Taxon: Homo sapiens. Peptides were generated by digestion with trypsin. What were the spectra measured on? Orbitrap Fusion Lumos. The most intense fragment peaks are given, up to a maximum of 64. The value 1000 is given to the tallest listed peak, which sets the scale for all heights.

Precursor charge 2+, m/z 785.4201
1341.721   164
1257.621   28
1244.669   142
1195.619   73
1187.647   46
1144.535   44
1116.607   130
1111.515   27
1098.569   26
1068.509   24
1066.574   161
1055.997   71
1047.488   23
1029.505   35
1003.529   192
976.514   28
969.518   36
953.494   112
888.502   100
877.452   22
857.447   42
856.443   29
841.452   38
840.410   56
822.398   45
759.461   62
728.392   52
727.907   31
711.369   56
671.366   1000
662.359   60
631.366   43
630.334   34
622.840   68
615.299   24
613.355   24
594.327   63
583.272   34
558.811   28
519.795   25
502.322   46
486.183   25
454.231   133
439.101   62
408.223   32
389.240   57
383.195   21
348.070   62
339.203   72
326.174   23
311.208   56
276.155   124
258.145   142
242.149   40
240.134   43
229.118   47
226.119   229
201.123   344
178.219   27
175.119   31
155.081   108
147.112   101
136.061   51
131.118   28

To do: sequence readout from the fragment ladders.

The precursor at m/z 785.4201, charge 2+, has a neutral mass of 1568.826 Da.

Reading from the C-terminal end, the y series starts at water plus a proton (19.018):
y1 147.112: +128.094 = K
y2 276.155: +129.043 = E
y3 389.240: +113.085 = L/I
y4 502.322: +113.082 = L/I
y5 631.366: +129.044 = E
y6 759.461: +128.095 = K
y7 888.502: +129.041 = E
y8 1003.529: +115.027 = D
y9 1116.607: +113.078 = L/I
y10 1187.647: +71.040 = A
y11 1244.669: +57.022 = G
y12 1341.721: +97.052 = P
Last y ion to whole peptide (MH+): 228.11 = a gap consistent with D + L/I, or E + V, or M + P

The b ladder begins at 1.007 (a proton) and is read from the N-terminus:
b2 229.118: +228.111 = a gap consistent with D + L/I, or E + V, or M + P
b3 326.174: +97.056 = P
b4 383.195: +57.021 = G
b5 454.231: +71.036 = A
b ion 1068.509: +614.278 = an unassigned stretch

What the steps support is (228.111 Da)PGALDEKELLEK; they leave the rest open. I and L are not distinguished.

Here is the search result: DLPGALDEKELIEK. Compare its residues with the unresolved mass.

228.111 = DL (calculated 228.111)
Its calculated mass is 1568.830 Da, and the precursor gives 1568.826.

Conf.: 99%
Interpreted peaks: 147.112 -> y1, 155.081 -> internal PG, 201.123 -> a2, 226.119 -> internal PGA, 229.118 -> b2, 242.149 -> internal GAL, 258.145 -> y2-18, 276.155 -> y2, 326.174 -> b3, 339.203 -> internal LPGA, 383.195 -> b4, 389.240 -> y3, 454.231 -> b5, 502.322 -> y4, 558.811 -> y9^2+, 583.272 -> internal PGALDE, 594.327 -> y10^2+, 613.355 -> y5-18, 622.840 -> y11^2+, 631.366 -> y5, 662.359 -> y12-18^2+, 671.366 -> y12^2+, 727.907 -> y13^2+, 759.461 -> y6, 888.502 -> y7, 1003.529 -> y8, 1068.509 -> b10, 1116.607 -> y9, 1187.647 -> y10, 1244.669 -> y11, 1341.721 -> y12